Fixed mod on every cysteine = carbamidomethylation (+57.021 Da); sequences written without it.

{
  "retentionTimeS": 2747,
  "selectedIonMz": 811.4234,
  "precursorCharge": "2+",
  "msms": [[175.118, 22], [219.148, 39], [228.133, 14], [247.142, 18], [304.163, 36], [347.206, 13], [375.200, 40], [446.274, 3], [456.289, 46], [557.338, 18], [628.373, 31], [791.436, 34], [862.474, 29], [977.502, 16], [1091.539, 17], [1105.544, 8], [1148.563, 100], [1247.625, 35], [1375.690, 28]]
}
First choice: FVGAVGNDAYATPALR
Match confidence: near certain, 99%
PTMs: none; Formula: C73H112N20O22; Calculated monoisotopic mass: 1620.8260 Da; Cleavages seen: 12 of 15; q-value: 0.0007; Observed mass: 1620.832 Da
Peak annotations: 175.118 y1 +R, 456.289 y4 +PAL, 557.338 y5 +T, 628.373 y6 +A, 791.436 y7 +Y, 862.474 y8 +A, 977.502 y9 +D, 1091.539 y10 +N, 1148.563 y11 +G, 1247.625 y12 +V, 1375.690 y14 +GA, 247.142 b2 +FV, 304.163 b3 +G, 375.200 b4 +A, 219.148 a2, 347.206 a4, 228.133 internal-VGA

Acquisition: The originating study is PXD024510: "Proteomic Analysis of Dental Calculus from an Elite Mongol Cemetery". Sample details: organism: Homo sapiens; material: dental calculus (archaeological); extract: SP3 protein extraction, trypsin digest. Proteins were proteolysed with trypsin. MS/MS acquired on Q Exactive.